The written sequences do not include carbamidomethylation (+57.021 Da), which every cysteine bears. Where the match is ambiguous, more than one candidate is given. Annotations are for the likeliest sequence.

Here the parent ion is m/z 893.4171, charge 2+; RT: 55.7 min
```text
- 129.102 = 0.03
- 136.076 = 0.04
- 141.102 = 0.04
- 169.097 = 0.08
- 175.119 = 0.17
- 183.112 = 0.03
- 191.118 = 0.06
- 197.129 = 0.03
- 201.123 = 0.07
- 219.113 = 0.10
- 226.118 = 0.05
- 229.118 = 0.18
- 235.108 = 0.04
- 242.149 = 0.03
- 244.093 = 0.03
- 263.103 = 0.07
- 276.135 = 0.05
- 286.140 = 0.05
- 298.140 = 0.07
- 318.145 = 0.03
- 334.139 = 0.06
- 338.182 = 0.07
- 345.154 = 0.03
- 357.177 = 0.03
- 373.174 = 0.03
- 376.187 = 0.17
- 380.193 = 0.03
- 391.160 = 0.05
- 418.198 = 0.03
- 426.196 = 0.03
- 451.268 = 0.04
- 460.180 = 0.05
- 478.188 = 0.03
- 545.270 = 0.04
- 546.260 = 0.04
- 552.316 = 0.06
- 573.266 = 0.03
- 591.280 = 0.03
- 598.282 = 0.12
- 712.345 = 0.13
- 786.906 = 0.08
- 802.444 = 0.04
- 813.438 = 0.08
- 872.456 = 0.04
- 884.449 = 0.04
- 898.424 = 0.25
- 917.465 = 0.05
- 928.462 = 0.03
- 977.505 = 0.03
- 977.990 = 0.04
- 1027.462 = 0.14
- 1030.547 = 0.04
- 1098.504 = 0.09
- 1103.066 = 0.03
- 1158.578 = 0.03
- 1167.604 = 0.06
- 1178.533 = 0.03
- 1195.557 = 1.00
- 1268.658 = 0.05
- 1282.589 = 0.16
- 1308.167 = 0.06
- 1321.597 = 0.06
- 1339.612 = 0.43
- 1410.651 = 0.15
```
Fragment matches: 175.119: y1, 338.182: y2, 451.268: y3, 552.316: y4, 712.345: y5, 898.424: y6, 1027.462: y7, 1098.504: y8, 1195.557: y9, 598.282: y9++, 1282.589: y10, 1339.612: y11, 1410.651: y12, 229.118: b2, 376.187: b3, 591.280: b6, 1178.533: y9-NH3, 1321.597: y11-H2O, 573.266: b6-H2O, 201.123: a2, 141.102: internal PA-CO, 169.097: internal PA, 191.118: internal FA-CO, 219.113: internal FA, 235.108: internal DF-CO, 263.103: internal DF, 276.135: internal FAG, 298.140: internal PAE, 334.139: internal DFA, 391.160: internal DFAG, 136.076: imm. Y
Rank 1: LDFAGSPAEWCTLYR
Match confidence: 99%
PTMs: only the fixed ones
Molecular formula: C81H116N20O24S
Monoisotopic mass: 1784.8192 Da
Precursor error: +0.2 ppm
Intensity explained: 76%
From protein: Methyltransferase type 11 domain-containing protein (FRAAL5546, Q0RED1)
Protein's organism: Frankia alni
Precursor neutral mass: 1784.820 Da
Residues the ladder does not order: L1-D2

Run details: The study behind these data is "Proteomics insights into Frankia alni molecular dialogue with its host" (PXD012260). Sample origin: Frankia alni ACN14a. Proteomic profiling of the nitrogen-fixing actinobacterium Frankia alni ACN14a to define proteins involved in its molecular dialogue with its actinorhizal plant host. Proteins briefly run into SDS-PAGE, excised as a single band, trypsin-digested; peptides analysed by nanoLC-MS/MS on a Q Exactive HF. Digestion enzyme: trypsin.